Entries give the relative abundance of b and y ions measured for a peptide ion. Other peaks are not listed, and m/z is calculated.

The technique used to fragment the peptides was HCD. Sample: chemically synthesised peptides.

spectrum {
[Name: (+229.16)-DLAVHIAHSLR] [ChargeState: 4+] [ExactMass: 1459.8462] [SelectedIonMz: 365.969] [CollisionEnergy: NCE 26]
    175.119: 150 = y1
    188.121: 30 = y3++
    256.651: 140 = y4++
    278.496: 320 = y7+++
    288.203: 120 = y2
    292.169: 110 = y5++
    311.519: 80 = y8+++
    335.198: 20 = y9+++
    345.197: 420 = b1
    348.711: 150 = y6++
    362.880: 100 = b8+++
    372.893: 30 = y10+++
    375.235: 539 = y3
    383.226: 360 = b5++
    417.241: 699 = y7++
    439.768: 140 = b6++
    458.281: 669 = b2
    466.775: 140 = y8++
    475.287: 190 = b7++
    502.293: 70 = y9++
    512.294: 140 = y4
    529.318: 999 = b3
    543.817: 10 = b8++
    558.835: 10 = y10++
    583.331: 559 = y5
    628.387: 340 = b4
    696.415: 300 = y6
    765.446: 30 = b5
    833.474: 10 = y7
    949.567: 10 = b7
}

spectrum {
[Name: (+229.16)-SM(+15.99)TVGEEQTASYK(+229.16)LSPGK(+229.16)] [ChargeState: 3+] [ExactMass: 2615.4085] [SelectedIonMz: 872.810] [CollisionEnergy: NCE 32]
    317.202: 158 = b1
    376.276: 158 = y1
    464.238: 53 = b2
    530.350: 999 = y3
    544.366: 158 = y6++
    565.285: 105 = b3
    617.382: 579 = y4
    625.897: 158 = y7++
    664.354: 158 = b4
    669.413: 158 = y8++
    704.932: 53 = y9++
    730.466: 263 = y5
    755.456: 105 = y10++
    819.485: 105 = y11++
    850.418: 105 = b6
    943.982: 105 = b13++
    977.038: 105 = y14++
    1000.524: 105 = b14++
    1026.573: 105 = y15++
}

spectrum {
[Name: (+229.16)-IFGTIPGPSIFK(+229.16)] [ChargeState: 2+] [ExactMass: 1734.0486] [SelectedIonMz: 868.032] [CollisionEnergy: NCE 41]
    343.254: 669 = b1
    376.276: 400 = y1
    487.797: 10 = y7++
    490.323: 260 = b2
    523.344: 539 = y2
    547.344: 440 = b3
    636.428: 130 = y3
    648.392: 999 = b4
    723.460: 60 = y4
    761.476: 250 = b5
    820.513: 240 = y5
    877.534: 190 = y6
    915.550: 40 = b7
    974.587: 719 = y7
    1087.671: 30 = y8
    1099.635: 10 = b9
    1245.740: 20 = y10
    1392.809: 10 = y11
}

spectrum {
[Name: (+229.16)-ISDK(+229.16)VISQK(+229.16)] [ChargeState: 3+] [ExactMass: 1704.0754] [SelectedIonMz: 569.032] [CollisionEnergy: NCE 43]
    343.254: 450 = b1
    376.276: 999 = y1
    430.286: 180 = b2
    451.789: 330 = b4++
    501.323: 310 = b5++
    504.334: 230 = y2
    545.313: 809 = b3
    557.865: 170 = b6++
    580.892: 450 = y6++
    591.366: 679 = y3
    601.381: 120 = b7++
    681.922: 310 = y8++
    704.450: 330 = y4
    803.519: 160 = y5
    902.571: 40 = b4
}

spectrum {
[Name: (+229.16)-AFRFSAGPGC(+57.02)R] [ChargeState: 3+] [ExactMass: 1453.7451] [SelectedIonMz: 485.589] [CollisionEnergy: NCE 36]
    175.119: 969 = y1
    245.116: 380 = y4++
    273.626: 160 = y5++
    301.207: 230 = b1
    302.692: 500 = b3++
    335.150: 50 = y2
    376.226: 90 = b4++
    392.171: 210 = y3
    419.742: 100 = b5++
    448.276: 340 = b2
    455.261: 340 = b6++
    483.772: 999 = b7++
    489.224: 559 = y4
    504.246: 60 = y9++
    532.298: 140 = b8++
    546.245: 889 = y5
    560.809: 739 = b9++
    577.780: 170 = y10++
    617.282: 569 = y6
    640.824: 280 = b10++
    704.314: 549 = y7
    851.383: 430 = y8
    966.536: 120 = b7
}

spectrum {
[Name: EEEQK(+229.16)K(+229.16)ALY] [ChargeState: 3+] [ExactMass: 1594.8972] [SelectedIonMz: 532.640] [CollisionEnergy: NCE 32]
    182.081: 611 = y1
    259.092: 153 = b2
    295.165: 194 = y2
    540.863: 458 = y5++
    604.892: 597 = y6++
    615.858: 736 = b6++
    651.377: 763 = b7++
    669.413: 999 = y7++
    707.919: 305 = b8++
    723.460: 555 = y4
    733.935: 180 = y8++
}

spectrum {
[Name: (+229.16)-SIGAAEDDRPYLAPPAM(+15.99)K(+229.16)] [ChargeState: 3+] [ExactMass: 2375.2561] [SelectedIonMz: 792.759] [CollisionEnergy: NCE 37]
    317.202: 569 = b1
    346.204: 42 = y4++
    376.276: 416 = y1
    394.731: 180 = y5++
    430.286: 333 = b2
    487.308: 194 = b3
    523.311: 28 = y2
    558.345: 305 = b4
    568.323: 69 = y8++
    572.793: 430 = b9++
    594.348: 28 = y3
    616.849: 55 = y9++
    629.382: 278 = b5
    691.401: 97 = y4
    694.900: 139 = y10++
    702.852: 97 = b11++
    752.413: 291 = y11++
    758.425: 278 = b6
    759.393: 236 = b12++
    788.454: 319 = y5
    794.912: 416 = b13++
    809.927: 28 = y12++
    843.438: 153 = b14++
    859.491: 69 = y6
    873.452: 999 = b7
    874.448: 278 = y13++
    891.965: 42 = b15++
    927.483: 139 = b16++
    973.996: 55 = y16++
    988.478: 375 = b8
    1030.538: 28 = y17++
    1144.580: 28 = b9
    1232.691: 42 = y9
    1404.696: 28 = b11
    1517.780: 28 = b12
    1588.817: 153 = b13
}

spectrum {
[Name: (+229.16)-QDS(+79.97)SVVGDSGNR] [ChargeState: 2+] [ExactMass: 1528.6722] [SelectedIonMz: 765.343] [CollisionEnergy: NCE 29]
    175.119: 150 = y1
    346.183: 40 = y3
    358.229: 120 = b1
    433.215: 999 = y4
    473.256: 330 = b2
    548.242: 60 = y5
    605.264: 180 = y6
    640.254: 50 = b3
    704.332: 140 = y7
    803.401: 30 = y8
    826.355: 80 = b5
    890.433: 200 = y9
    925.423: 80 = b6
    1057.431: 90 = y10
    1097.471: 240 = b8
}

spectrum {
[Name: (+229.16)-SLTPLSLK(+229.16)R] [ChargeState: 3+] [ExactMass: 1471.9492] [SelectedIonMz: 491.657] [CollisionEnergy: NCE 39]
    175.119: 520 = y1
    266.692: 28 = y2++
    317.202: 197 = b1
    323.234: 42 = y3++
    366.750: 56 = y4++
    423.292: 14 = y5++
    430.286: 338 = b2
    471.819: 295 = y6++
    522.342: 169 = y7++
    531.334: 999 = b3
    578.884: 169 = y8++
    649.926: 380 = b8++
    732.493: 42 = y4
    741.471: 98 = b5
    828.503: 98 = b6
    845.577: 28 = y5
    941.587: 28 = b7
    942.630: 197 = y6
    1043.677: 28 = y7
}

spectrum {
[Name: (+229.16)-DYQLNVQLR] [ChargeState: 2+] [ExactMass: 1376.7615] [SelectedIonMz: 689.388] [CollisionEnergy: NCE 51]
    175.119: 589 = y1
    288.203: 90 = y2
    345.197: 929 = b1
    416.262: 50 = y3
    508.260: 629 = b2
    515.330: 40 = y4
    629.373: 30 = y5
    636.319: 999 = b3
    742.457: 20 = y6
    749.403: 210 = b4
    863.446: 190 = b5
    870.516: 10 = y7
    1033.579: 40 = y8
}